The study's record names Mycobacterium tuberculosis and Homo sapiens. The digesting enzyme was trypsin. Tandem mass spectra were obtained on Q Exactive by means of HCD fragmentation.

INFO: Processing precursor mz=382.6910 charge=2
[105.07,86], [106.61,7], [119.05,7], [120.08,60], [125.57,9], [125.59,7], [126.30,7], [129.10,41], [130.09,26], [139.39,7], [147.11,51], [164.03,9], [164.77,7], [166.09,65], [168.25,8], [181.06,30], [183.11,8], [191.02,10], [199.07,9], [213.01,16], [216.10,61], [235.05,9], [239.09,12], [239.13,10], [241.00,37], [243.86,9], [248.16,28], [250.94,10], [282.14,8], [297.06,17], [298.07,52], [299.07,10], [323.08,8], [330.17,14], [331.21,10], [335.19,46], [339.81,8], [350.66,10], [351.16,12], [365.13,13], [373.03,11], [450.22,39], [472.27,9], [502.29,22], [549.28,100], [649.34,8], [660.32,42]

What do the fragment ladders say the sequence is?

The precursor at m/z 382.6910 with charge 2+ has a neutral mass of 763.367 Da.

y ladder, starting at 19.018 for water plus a proton, read from the C-terminus:
y1 147.11: +128.09 = K
y2 248.16: +101.05 = T
y3 335.19: +87.03 = S
y4 450.22: +115.03 = D
y5 549.28: +99.06 = V
Final y -> MH+: 215.09 = a gap that fits N + T, or Q + S (order open)

So far the sequence reads [215.09]VDSTK, with masses in place of the unread parts.

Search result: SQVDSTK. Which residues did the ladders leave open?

215.09 Da is SQ, whose residues add up to 215.091.
Peptide mass: 763.371 Da (calculated).

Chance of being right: 99%
Ions assigned: 549.28 y5, 216.10 b2, 147.11 y1, 335.19 y3, 660.32 y6-NH3, 129.10 y1-H2O, 450.22 y4, 248.16 y2, 130.09 y1-NH3, 330.17 y6-H2O(2+), 199.07 b2-NH3